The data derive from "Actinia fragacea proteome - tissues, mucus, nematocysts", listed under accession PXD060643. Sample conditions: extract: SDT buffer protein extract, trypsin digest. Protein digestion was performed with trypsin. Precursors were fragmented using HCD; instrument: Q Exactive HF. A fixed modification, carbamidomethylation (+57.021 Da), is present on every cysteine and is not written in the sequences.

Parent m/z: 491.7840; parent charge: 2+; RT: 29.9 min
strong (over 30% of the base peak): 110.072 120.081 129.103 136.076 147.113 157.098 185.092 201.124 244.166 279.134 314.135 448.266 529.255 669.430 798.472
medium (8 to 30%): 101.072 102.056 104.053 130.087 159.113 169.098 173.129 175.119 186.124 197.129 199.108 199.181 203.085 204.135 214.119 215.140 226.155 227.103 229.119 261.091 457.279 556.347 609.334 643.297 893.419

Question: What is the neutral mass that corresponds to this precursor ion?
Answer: Taking the proton mass 1.00728 off the m/z and then multiplying by 2 gives 981.553 Da.

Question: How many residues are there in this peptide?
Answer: Residues: 9.

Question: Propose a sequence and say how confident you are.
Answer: SPELVNVPK (almost certain)

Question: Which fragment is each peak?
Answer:
102.056	immonium E
129.103	y1-H2O
130.087	y1-NH3
147.113	y1
157.098	a2
185.092	b2
226.155	y2-H2O
244.166	y2
314.135	b3
448.266	y8++
457.279	y4
556.347	y5
669.430	y6
798.472	y7

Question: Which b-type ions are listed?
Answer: b2 and b3.

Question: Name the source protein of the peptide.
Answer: RING-type E3 ubiquitin transferase (LOC116300724, A0A6P8IFH1, Actinia tenebrosa), residues 629 to 637.

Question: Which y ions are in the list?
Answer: y1, y2, y4, y5, y6, y7 and y8.

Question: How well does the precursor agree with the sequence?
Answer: Since the calculated m/z is 491.7820, the error works out to +4.0 ppm.